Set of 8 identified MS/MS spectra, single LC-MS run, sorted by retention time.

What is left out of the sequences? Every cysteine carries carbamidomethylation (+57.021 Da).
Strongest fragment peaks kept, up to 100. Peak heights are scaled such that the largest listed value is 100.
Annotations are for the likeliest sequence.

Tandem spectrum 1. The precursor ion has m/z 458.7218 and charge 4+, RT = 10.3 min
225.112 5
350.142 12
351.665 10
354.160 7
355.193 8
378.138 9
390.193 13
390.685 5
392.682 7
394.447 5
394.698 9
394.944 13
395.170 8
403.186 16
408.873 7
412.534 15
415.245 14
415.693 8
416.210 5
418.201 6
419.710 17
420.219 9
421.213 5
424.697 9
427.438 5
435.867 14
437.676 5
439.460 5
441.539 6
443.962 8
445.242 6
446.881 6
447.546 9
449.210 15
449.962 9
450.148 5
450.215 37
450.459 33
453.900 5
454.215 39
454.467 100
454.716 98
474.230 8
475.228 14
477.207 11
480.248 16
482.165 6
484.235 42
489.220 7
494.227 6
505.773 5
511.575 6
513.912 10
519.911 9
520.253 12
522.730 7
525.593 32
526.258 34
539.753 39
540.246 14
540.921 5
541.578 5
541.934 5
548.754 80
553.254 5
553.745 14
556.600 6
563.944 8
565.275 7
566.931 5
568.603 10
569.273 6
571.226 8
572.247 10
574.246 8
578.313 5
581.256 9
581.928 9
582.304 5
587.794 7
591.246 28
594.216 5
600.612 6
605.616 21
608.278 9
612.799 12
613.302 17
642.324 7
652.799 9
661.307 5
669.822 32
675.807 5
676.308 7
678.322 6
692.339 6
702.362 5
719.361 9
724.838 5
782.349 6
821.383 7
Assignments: y5 2+ at 355.19, b3-NH3 at 378.14, y12 4+ at 394.45, y12 4+ M+1 at 394.70, b3 at 395.17, y9 3+ at 408.87, y3-NH3 at 415.25, y6 2+ at 419.71, b7-NH3 2+ at 424.70, y10 3+ at 446.88, precursor-H2O 4+ at 454.22, precursor-NH3 4+ at 454.47, precursor-NH3 4+ M+1 at 454.72, y7-H2O 2+ at 475.23, b4-NH3 at 477.21, y7 2+ at 484.24, b8-NH3 2+ at 489.22, b4 at 494.23, y12 3+ at 525.59, y8-H2O 2+ at 539.75, y8-NH3 2+ at 540.25, y8 2+ at 548.75, b13 3+ at 553.25, b9-NH3 2+ at 553.75, y13 3+ at 568.60, y4-NH3 at 578.31, b5-NH3 at 591.25, b5 at 608.28, y9 2+ at 612.80, y9 2+ M+1 at 613.30, y10-NH3 2+ at 661.31, y10 2+ at 669.82, y5-NH3 at 692.34, y11 2+ at 719.36, y6-NH3 at 821.38
Candidate: QEHVNKEEENYTRR - very strong
Formula: C75H118N26O28
Explained intensity: 55%
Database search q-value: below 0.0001
Order not shown by the fragments: N10-R13

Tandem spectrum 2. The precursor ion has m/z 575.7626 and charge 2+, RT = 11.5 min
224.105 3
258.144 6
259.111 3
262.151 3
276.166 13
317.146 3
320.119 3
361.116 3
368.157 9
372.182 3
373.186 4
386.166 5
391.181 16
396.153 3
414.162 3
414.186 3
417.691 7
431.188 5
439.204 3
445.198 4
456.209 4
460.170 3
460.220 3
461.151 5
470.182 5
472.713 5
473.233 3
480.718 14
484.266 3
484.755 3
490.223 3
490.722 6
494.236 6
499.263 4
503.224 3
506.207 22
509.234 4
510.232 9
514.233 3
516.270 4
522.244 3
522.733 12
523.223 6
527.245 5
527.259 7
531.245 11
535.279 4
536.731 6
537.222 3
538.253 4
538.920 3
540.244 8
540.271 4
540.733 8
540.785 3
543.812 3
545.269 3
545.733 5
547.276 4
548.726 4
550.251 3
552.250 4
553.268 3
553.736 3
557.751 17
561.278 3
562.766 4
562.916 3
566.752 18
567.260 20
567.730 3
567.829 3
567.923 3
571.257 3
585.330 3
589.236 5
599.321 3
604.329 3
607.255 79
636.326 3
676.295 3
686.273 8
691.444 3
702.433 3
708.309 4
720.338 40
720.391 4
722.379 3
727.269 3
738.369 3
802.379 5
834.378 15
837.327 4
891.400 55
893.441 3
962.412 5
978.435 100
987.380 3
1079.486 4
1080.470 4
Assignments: y2-H2O at 258.14, b4 at 317.15, y3 at 391.18, b5-NH3 at 414.16, y7 2+ at 417.69, b5 at 431.19, TDDE internal at 461.15, y9-H2O 2+ at 480.72, y4 at 506.21, b6-NH3 at 527.25, y10-H2O 2+ at 531.25, y10 2+ at 540.24, precursor-H2O 2+ at 566.75, y5-H2O at 589.24, y5 at 607.26, y6 at 720.34, y7 at 834.38, y8 at 891.40, y9 at 978.44, b10-NH3 at 987.38, y10 at 1079.49
Candidate: ATSGNLTDDEK - very strong
Formula: C45H75N13O22
Explained intensity: 55%
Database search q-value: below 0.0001
Order not shown by the fragments: D9-K11

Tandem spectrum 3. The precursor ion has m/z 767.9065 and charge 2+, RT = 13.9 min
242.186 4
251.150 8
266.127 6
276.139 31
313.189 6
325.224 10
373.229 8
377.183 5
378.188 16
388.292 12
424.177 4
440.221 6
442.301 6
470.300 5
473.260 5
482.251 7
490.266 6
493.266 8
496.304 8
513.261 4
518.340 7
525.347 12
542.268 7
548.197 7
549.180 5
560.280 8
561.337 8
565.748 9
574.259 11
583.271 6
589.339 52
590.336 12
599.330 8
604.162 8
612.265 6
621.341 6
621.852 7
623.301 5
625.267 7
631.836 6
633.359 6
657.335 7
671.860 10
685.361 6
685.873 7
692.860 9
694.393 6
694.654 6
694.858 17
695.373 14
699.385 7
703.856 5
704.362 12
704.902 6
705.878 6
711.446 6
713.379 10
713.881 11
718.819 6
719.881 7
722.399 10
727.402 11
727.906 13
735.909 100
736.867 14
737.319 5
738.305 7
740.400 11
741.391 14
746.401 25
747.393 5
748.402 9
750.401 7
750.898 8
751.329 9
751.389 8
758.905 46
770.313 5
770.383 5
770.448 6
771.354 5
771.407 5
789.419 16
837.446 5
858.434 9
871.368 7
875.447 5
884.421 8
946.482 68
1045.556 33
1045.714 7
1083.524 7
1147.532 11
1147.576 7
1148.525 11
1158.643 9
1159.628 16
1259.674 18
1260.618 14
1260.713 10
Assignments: b2 at 276.14, b3-CH4SO at 313.19, b3 at 377.18, y3 at 388.29, KTLV internal at 442.30, b4 at 490.27, b10-NH3 2+ at 565.75, b10 2+ at 574.26, b5 at 589.34, y11-H2O 2+ at 621.34, y12-NH3 2+ at 685.87, y12 2+ at 694.39, b12 2+ at 694.86, precursor-CH4SO 2+ at 735.91, y6 at 746.40, precursor-H2O 2+ at 758.91, b7-H2O at 771.41, b7 at 789.42, y7-NH3 at 858.43, y7 at 875.45, y8 at 946.48, y9 at 1045.56, b10-CH4SO at 1083.52, b10 at 1147.53, y10 at 1158.64, y11 at 1259.67, b11 at 1260.62
Candidate: M[Oxidation]KTLVAENDELKK - very strong
Formula: C65H115N17O23S
Explained intensity: 48%
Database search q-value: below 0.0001
Order not shown by the fragments: N8-E10

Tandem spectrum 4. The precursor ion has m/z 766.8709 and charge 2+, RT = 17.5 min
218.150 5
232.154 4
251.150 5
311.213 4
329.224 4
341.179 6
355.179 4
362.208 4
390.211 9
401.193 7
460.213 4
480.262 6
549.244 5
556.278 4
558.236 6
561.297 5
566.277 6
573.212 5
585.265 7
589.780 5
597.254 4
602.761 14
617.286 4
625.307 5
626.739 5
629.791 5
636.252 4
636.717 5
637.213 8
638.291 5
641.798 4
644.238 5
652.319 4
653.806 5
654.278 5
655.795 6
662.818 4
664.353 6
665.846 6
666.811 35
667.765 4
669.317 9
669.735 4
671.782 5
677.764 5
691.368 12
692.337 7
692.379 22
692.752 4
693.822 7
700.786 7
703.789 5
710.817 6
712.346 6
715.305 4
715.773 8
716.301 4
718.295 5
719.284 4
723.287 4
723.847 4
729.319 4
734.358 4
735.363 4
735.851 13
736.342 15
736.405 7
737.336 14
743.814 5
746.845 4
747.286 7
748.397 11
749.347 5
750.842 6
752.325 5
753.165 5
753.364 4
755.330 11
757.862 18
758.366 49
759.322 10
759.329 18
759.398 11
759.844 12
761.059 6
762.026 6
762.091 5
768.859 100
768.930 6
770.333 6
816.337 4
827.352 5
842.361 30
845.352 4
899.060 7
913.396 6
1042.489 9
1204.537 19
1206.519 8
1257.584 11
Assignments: b3 at 390.21, b11-NH3 2+ at 589.78, y5 at 654.28, b6 at 691.37, y12-H2O 2+ at 693.82, y6-H2O at 737.34, y6 at 755.33, precursor-H2O 2+ at 757.86, precursor-NH3 2+ at 758.37, y7 at 842.36, y9 at 1042.49, y11 at 1257.58
Candidate: KFNTSISTNDSYR - very strong
Formula: C65H101N19O24
Explained intensity: 21%
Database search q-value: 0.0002
Order not shown by the fragments: K1-F2, S5-I6, N9-R13

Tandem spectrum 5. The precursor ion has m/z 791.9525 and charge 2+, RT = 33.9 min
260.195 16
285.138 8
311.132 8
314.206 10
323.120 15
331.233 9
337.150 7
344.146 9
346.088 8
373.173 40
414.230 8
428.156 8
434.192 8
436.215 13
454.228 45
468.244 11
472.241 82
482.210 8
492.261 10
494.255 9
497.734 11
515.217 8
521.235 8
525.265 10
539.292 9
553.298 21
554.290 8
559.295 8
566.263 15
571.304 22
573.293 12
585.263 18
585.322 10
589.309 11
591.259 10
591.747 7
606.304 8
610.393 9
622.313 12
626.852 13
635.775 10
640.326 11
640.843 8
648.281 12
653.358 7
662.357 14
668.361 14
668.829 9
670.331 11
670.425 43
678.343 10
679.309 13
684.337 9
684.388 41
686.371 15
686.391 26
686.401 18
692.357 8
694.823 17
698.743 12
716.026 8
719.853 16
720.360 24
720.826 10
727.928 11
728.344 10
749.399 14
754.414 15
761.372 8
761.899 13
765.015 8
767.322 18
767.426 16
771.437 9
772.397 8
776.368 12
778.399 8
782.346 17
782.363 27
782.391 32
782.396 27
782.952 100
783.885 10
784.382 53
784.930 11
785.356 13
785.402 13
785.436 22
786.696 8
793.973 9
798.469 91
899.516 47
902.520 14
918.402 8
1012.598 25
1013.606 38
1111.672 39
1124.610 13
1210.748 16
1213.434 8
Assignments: y2 at 260.20, y3-NH3 at 314.21, y3 at 331.23, b3 at 373.17, b4-H2O at 454.23, PLEQ internal at 468.24, b4 at 472.24, b5-H2O at 553.30, b5-NH3 at 554.29, b5 at 571.30, b11 2+ at 626.85, b12-H2O 2+ at 653.36, b12 2+ at 662.36, b6 at 684.39, b7-H2O at 767.43, precursor-H2O 2+ at 782.95, b7 at 785.44, y7 at 798.47, y8 at 899.52, y9 at 1012.60, y10 at 1111.67, b10 at 1124.61, y11 at 1210.75
Candidate: EDKVVLTPLEQAIK - very strong
Formula: C71H123N17O23
Explained intensity: 41%
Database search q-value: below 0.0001
Order not shown by the fragments: E1-K3, P8-E10, I13-K14

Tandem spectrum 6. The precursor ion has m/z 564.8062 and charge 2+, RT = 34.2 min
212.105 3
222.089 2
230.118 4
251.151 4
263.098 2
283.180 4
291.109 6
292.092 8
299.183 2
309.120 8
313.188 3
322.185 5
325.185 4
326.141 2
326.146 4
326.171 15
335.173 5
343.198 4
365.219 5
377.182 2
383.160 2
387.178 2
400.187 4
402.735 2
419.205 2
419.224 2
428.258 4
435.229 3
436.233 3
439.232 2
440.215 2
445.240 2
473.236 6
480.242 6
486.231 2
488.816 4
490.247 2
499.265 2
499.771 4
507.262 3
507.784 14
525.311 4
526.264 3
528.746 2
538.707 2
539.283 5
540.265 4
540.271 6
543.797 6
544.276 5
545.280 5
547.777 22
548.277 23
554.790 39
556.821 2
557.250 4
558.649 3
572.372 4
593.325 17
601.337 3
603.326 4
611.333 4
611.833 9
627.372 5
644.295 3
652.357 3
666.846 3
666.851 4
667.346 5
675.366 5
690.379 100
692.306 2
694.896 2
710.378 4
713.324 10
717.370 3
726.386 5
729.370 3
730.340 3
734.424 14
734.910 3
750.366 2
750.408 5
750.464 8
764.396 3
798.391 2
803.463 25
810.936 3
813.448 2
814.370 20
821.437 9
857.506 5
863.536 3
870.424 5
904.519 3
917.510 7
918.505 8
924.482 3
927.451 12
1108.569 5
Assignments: b2 at 212.11, b3-NH3 at 309.12, PNL internal at 325.19, b3 at 326.15, PLD internal at 326.17, y3 at 365.22, b4 at 439.23, y4 at 480.24, y9-NH3 2+ at 499.27, y9 2+ at 507.78, PLDFA internal at 544.28, y5 at 593.33, y6 at 690.38, b7 at 764.40, y7 at 803.46, y8 at 917.51, y8 M+1 at 918.51
Candidate: NPNLPLDFAK - very strong
Formula: C52H81N13O15
Explained intensity: 35%
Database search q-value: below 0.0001
Order not shown by the fragments: F8-K10

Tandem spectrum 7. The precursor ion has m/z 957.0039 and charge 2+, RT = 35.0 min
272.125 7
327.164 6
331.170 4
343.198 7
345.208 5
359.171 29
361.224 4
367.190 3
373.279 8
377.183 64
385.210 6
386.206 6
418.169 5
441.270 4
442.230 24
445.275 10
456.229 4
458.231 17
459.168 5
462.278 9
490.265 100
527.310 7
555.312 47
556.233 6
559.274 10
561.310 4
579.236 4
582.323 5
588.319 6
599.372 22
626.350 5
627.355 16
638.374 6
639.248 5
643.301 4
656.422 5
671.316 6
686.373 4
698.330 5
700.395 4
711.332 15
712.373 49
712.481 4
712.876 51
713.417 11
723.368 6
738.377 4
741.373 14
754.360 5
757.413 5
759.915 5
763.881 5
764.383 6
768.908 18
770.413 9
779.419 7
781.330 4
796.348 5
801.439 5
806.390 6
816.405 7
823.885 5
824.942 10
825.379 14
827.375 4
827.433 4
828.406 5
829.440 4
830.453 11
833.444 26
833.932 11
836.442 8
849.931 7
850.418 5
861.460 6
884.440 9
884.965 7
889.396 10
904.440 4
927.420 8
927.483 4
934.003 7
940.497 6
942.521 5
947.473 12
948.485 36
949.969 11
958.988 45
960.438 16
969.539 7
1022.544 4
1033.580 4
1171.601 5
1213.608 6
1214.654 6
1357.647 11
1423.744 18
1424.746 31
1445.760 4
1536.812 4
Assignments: TQL internal at 343.20, b3-H2O at 359.17, y3 at 373.28, b3 at 377.18, b4 at 490.27, y5 at 599.37, b6 at 700.40, PIEDQQ internal at 711.33, y12 2+ at 712.37, y12 2+ M+1 at 712.88, y6 at 713.42, y13-H2O 2+ at 759.92, y13 2+ at 768.91, b7 at 829.44, precursor-NH3 2+ at 948.49, y8 at 969.54, y10 at 1213.61, y12 at 1423.74, y13 at 1536.81
Candidate: FTQLPIEDQQNPELIK - very strong
Formula: C86H137N21O28
Explained intensity: 40%
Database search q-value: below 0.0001
Order not shown by the fragments: F1-Q3, P5-I6, P12-E13, L14-K16

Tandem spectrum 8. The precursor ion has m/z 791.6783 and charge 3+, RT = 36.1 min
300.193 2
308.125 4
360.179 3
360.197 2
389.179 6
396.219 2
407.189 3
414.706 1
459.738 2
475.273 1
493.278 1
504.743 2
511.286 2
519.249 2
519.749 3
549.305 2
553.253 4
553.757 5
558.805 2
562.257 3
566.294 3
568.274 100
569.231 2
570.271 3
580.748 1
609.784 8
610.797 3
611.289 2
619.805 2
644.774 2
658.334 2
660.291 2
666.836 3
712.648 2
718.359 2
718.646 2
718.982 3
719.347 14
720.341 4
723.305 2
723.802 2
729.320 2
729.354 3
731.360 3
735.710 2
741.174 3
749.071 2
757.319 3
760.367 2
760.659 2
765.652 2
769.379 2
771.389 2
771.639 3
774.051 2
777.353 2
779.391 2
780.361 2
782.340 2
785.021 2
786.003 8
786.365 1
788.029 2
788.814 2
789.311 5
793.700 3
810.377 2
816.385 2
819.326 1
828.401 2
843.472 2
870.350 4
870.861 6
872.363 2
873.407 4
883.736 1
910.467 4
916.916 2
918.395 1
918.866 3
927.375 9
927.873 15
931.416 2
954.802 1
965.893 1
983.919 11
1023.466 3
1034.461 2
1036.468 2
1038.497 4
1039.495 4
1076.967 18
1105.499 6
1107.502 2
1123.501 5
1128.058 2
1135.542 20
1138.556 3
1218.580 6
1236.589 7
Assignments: b3 at 308.13, y6 2+ at 360.18, y3 at 360.20, b4-H2O at 389.18, b4 at 407.19, y6 at 719.35, y13 2+ at 723.31, y13 2+ M+1 at 723.80, b7-NH3 at 780.36, precursor-NH3 3+ at 786.00, y14 2+ at 788.81, b15-NH3 2+ at 819.33, y15 2+ at 870.35, y16-NH3 2+ at 918.87, y16 2+ at 927.38, y16 2+ M+1 at 927.87, y17 2+ at 983.92, y19 2+ at 1076.97
Candidate: GYSVLNYMSSHDDGQPFDANR - strong
Formula: C101H145N29O36S
Explained intensity: 25%
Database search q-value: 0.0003
Order not shown by the fragments: G1-Y2, S9-Q15, P16-D18, A19-R21
Probable second peptide in the scan: LDTHVYSGYSIPPNYDSMIAK/3 at m/z 791.05, with y5 at 549.31, b5 at 566.29, b6 at 729.35, b7 at 816.39, b8 at 873.41, b9 at 1036.47, b10 at 1123.50, y10 at 1135.54, b11 at 1236.59

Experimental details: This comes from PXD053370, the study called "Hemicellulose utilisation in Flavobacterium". The biological source of the sample is Flavobacterium sp. F52. Sample details: strain: DSM2064 (UW101); material: whole cells; medium: minimal A medium with xyloglucan. The enzyme used for digestion was trypsin. Spectra from Orbitrap Fusion.